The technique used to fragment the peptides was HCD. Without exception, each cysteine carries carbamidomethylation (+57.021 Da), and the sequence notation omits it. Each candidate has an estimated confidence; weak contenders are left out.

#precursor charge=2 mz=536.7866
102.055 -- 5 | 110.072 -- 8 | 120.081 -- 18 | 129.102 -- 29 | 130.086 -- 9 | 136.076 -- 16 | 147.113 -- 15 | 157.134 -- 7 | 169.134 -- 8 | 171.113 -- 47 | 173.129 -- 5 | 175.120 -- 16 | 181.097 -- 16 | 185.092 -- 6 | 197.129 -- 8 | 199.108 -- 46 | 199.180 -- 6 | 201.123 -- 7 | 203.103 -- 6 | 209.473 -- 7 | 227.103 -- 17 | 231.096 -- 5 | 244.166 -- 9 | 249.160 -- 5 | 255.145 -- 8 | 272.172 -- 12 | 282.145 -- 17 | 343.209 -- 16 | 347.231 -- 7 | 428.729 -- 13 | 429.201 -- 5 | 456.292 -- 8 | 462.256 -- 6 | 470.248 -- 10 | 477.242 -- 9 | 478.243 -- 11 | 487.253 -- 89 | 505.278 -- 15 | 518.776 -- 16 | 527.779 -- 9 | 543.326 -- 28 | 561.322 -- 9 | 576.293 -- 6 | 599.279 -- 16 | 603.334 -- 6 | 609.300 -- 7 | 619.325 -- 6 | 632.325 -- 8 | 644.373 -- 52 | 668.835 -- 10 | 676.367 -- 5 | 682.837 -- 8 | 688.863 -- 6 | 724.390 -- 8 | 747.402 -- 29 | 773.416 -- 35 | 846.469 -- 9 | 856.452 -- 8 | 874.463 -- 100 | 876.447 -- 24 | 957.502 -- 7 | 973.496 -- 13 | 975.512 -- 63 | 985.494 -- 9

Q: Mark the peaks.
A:
  175.120 y1 +R
  272.172 y2 +P
  343.209 y3 +A
  456.292 y4 +I
  543.326 y5 +S
  644.373 y6 +T
  773.416 y7 +E
  874.463 y8 +T
  975.512 y9 +T
  199.108 b2 +PT
  429.201 b4 +TE
  255.145 y2-NH3
  856.452 y8-H2O
  428.729 y8-H2O 2+
  957.502 y9-H2O
  181.097 b2-H2O
  282.145 b3-H2O
  171.113 a2
  527.779 precursor-H2O 2+
  173.129 int SI-CO
  185.092 int TT-H2O
  201.123 int SI
  203.103 int TT
  231.096 int TE
  102.055 E immonium

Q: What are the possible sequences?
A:
  PTTETSIAPR (99%)

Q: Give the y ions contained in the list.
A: y1, y2, y3, y4, y5, y6, y7, y8 and y9.

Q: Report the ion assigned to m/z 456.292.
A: m/z 456.292 is labelled y4, which refers to the last 4 residues (IAPR), charge 1+.

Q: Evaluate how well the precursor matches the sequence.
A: The error is +2.4 ppm, given a calculated m/z of 536.7853.